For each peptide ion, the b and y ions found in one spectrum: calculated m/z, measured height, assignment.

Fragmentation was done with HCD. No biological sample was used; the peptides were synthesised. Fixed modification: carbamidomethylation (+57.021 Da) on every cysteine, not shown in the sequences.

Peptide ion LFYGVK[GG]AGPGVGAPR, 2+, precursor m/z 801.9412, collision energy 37
175.119(7) (y1)
261.160(26) (b2)
272.172(17) (y2)
343.209(5) (y3)
400.230(20) (y4)
424.223(2) (b3)
481.245(7) (b4)
499.299(5) (y5)
512.288(4) (y10^2)
524.285(2) (b9^2)
556.320(3) (y6)
561.823(2) (y11^2)
653.373(34) (y7)
710.394(89) (y8)
781.432(100) (y9)
1023.569(63) (y10)
1122.638(13) (y11)
1179.659(43) (y12)
1342.723(21) (y13)

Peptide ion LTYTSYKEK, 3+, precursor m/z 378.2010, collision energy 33
147.113(40) (y1)
215.139(10) (b2)
276.155(22) (y2)
327.676(5) (y5^2)
378.200(10) (y6^2)
404.250(35) (y3)
459.732(5) (y7^2)
567.314(32) (y4)
654.346(62) (y5)
755.393(100) (y6)
918.457(8) (y7)

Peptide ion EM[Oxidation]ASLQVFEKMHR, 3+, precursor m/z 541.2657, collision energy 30
175.119(12) (y1)
277.085(5) (b2)
286.160(2) (y4^2)
312.178(5) (y2)
424.216(10) (y6^2)
443.218(9) (y3)
473.750(13) (y7^2)
537.779(17) (y8^2)
571.313(10) (y4)
594.321(29) (y9^2)
637.837(53) (y10^2)
673.356(100) (y11^2)
700.356(10) (y5)
746.874(4) (y12^2)
847.424(24) (y6)
946.493(14) (y7)
1074.551(5) (y8)

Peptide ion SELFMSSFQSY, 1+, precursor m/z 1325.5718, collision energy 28
182.081(10) (y1)
217.082(24) (b2)
269.113(4) (y2)
330.166(100) (b3)
397.172(31) (y3)
477.234(88) (b4)
544.240(15) (y4)
608.275(64) (b5)
631.272(11) (y5)
695.307(41) (b6)
718.304(24) (y6)
782.339(30) (b7)
849.345(24) (y7)
929.407(23) (b8)
996.413(14) (y8)
1057.466(18) (b9)
1109.497(6) (y9)
1144.498(22) (b10)